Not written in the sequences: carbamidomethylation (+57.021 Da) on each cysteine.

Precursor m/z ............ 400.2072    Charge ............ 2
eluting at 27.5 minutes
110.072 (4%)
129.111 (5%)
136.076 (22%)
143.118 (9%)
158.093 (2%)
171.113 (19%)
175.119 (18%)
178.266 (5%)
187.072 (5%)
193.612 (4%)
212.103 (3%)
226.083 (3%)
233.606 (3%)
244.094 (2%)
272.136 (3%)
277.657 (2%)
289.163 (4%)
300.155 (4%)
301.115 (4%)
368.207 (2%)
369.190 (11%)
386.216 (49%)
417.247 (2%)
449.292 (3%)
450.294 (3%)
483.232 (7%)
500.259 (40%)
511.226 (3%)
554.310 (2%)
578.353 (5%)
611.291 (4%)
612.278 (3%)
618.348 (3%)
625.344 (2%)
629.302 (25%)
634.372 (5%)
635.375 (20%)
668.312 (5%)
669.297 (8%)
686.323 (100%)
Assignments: 175.12 [y1 +R] | 289.16 [y2 +N] | 386.22 [y3 +P] | 500.26 [y4 +N] | 629.30 [y5 +E] | 686.32 [y6 +G] | 171.11 [b2 +LG] | 300.16 [b3 +E] | 158.09 [y1-NH3] | 272.14 [y2-NH3] | 368.21 [y3-H2O] | 369.19 [y3-NH3] | 483.23 [y4-NH3] | 611.29 [y5-H2O] | 612.28 [y5-NH3] | 668.31 [y6-H2O] | 669.30 [y6-NH3] | 143.12 [a2] | 187.07 [internal-GE] | 212.10 [internal-NP] | 226.08 [internal-EN-H2O] | 244.09 [internal-EN] | 301.12 [internal-GEN]
What it could be:
* LGENPNR [99%]
PTMs: none
Formula: C32H54N12O12
Theoretical neutral mass: 798.3984 Da
Mass error: +1.8 ppm
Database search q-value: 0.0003
Organism: Rhizobium etli
Precursor neutral mass: 798.400 Da

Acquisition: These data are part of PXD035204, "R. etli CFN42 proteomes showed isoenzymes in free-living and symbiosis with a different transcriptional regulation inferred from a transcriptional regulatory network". Sample from Rhizobium etli CFN 42. Experimental condition: strain: CFN42; material: free-living cells; setting: free-living culture; time: 6 h growth; medium: minimal medium with ammonium chloride and succinate. Proteolytic enzyme: trypsin. Run on LTQ, fragmented with HCD.